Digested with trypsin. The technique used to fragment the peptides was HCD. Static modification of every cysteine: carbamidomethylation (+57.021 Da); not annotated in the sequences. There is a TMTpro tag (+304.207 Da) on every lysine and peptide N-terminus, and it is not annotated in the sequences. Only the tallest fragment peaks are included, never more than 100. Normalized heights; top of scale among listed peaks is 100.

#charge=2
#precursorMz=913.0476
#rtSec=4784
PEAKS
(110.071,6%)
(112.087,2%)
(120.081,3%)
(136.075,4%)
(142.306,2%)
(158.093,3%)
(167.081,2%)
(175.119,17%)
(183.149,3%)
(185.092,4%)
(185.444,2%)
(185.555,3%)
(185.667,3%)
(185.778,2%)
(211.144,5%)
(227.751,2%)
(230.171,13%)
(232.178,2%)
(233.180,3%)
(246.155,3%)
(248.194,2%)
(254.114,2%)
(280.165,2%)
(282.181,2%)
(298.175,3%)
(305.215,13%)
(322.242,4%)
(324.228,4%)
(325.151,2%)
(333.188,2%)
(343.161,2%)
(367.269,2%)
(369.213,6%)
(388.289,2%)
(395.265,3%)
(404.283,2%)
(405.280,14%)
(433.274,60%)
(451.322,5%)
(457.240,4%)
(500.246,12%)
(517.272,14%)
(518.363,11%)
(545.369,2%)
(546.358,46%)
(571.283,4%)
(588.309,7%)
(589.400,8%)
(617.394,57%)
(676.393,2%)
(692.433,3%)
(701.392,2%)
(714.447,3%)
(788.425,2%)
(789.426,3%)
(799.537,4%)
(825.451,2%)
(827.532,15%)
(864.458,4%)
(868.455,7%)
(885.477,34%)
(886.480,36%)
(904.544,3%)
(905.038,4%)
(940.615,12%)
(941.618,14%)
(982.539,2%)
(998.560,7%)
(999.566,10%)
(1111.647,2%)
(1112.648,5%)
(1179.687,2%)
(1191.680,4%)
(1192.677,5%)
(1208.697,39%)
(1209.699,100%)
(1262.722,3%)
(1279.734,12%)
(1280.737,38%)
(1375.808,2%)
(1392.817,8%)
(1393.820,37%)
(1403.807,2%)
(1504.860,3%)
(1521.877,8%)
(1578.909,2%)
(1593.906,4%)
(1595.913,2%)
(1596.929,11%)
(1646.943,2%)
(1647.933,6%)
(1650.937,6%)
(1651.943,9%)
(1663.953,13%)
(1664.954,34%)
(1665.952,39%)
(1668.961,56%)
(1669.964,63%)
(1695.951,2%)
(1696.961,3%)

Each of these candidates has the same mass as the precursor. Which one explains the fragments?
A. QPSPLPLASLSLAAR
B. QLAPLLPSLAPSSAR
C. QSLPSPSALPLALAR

B, sequence QLAPLLPSLAPSSAR. Matched b and y ions per candidate: 4 for A, 19 for B and 4 for C.

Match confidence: secure, 99%
Peak assignments:
- 112.09: Imm-R-NH3
- 158.09: y1-NH3
- 175.12: y1
- 246.16: y2
- 280.17: int LPS-H2O
- 282.18: int LAP
- 298.18: int LPS
- 305.22: intact tag
- 324.23: int PLL
- 333.19: y3
- 343.16: int APSS
- 369.21: int PSLA
- 395.27: int LAPL
- 405.28: a1
- 433.27: b1
- 500.25: y5-NH3
- 517.27: y5
- 518.36: a2
- 546.36: b2
- 571.28: y6-NH3
- 588.31: y6
- 589.40: a3
- 617.39: b3
- 701.39: y7
- 714.45: b4
- 788.43: y8
- 799.54: a5
- 827.53: b5
- 868.46: y9-NH3
- 885.48: y9
- 886.48: y9 isotope
- 940.62: b6
- 941.62: b6 isotope
- 998.56: y10
- 1111.65: y11
- 1191.68: y12-NH3
- 1192.68: y12-NH3 isotope
- 1208.70: y12
- 1279.73: y13
- 1392.82: y14